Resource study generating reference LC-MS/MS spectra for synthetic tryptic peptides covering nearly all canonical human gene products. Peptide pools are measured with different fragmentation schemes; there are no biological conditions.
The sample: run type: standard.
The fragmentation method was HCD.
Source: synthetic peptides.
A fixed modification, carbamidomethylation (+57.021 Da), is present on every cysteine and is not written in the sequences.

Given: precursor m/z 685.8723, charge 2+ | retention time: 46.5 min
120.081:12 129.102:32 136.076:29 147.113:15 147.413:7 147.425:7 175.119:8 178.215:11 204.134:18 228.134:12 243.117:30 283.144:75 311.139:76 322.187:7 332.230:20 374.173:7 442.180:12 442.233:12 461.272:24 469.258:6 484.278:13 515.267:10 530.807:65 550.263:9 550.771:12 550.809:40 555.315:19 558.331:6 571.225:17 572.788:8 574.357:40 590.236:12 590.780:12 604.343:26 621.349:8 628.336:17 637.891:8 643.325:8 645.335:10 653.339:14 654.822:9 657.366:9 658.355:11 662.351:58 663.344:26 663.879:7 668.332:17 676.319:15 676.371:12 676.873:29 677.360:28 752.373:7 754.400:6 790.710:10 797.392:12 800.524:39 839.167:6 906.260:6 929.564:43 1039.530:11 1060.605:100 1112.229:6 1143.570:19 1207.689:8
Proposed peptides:
1. YFMELLLEKGK	99%
Modified residues: none | Molecular formula: C65H103N13O17S | Matched intensity: 57% | Backbone bonds with an ion: 9 of 10 | Residues the ladder does not order: none
Marked peaks: 147.11 -> y1, 204.13 -> y2, 332.23 -> y3, 461.27 -> y4, 574.36 -> y5, 800.52 -> y7, 929.56 -> y8, 1060.61 -> y9, 530.81 -> y9++, 1207.69 -> y10, 604.34 -> y10++, 311.14 -> b2, 442.18 -> b3, 571.23 -> b4, 797.39 -> b6, 129.10 -> y1-H2O, 283.14 -> a2, 676.87 -> parent-H2O++, 677.36 -> parent-NH3++, 374.17 -> internal MEL, 120.08 -> Imm-F, 136.08 -> Imm-Y